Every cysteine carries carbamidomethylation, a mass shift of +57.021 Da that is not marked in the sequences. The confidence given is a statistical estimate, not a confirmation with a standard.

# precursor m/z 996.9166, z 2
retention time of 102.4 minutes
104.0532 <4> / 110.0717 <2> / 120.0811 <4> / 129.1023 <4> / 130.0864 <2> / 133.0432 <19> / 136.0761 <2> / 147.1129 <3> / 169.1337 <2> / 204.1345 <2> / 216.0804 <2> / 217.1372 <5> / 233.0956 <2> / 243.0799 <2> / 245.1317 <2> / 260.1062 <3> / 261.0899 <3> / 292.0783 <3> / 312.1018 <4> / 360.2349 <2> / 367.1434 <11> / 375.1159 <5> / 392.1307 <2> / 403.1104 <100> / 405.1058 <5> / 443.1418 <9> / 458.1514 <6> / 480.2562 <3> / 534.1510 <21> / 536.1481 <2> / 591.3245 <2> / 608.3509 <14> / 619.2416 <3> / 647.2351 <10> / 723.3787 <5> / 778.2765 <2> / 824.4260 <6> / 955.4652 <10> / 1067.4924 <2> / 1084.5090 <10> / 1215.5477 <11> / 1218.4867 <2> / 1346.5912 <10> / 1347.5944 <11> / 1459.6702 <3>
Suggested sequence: [-17.0265]-QMCMIMMEMTDFTRGK
Conf.: very strong
Chemical formula: C81H133N21O25S6
Precursor mass error: +4.0 ppm
Share of listed intensity explained: 84%
Neutral mass: 1991.819 Da
Order taken from the database: Q1-M2, F12-T13
Assignments:
104.0532 <4> <imm. M> / 110.0717 <2> <?> / 120.0811 <4> <imm. F> / 129.1023 <4> <y1-H2O> / 130.0864 <2> <y1-NH3> / 133.0432 <19> <imm. C(cam)> / 136.0761 <2> <?> / 147.1129 <3> <y1> / 169.1337 <2> <?> / 204.1345 <2> <y2> / 216.0804 <2> <?> / 217.1372 <5> <int MI-CO> / 233.0956 <2> <int MT> / 243.0799 <2> <b2> / 245.1317 <2> <int MI> / 260.1062 <3> <?> / 261.0899 <3> <int ME> / 292.0783 <3> <int MC> / 312.1018 <4> <?> / 360.2349 <2> <y3> / 367.1434 <11> <?> / 375.1159 <5> <a3> / 392.1307 <2> <int MME> / 403.1104 <100> <b3> / 405.1058 <5> <?> / 443.1418 <9> <?> / 458.1514 <6> <?> / 480.2562 <3> <?> / 534.1510 <21> <b4> / 536.1481 <2> <?> / 591.3245 <2> <y5-NH3> / 608.3509 <14> <y5> / 619.2416 <3> <a5> / 647.2351 <10> <b5> / 723.3787 <5> <y6> / 778.2765 <2> <b6> / 824.4260 <6> <y7> / 955.4652 <10> <y8> / 1067.4924 <2> <y9-NH3> / 1084.5090 <10> <y9> / 1215.5477 <11> <y10> / 1218.4867 <2> <?> / 1346.5912 <10> <y11> / 1347.5944 <11> <y11 13C> / 1459.6702 <3> <y12>

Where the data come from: Species of origin: Mus musculus. Conditions of this sample: fraction: SAX fraction pH 3. enzyme=trypsin. Fragmentation was done with HCD.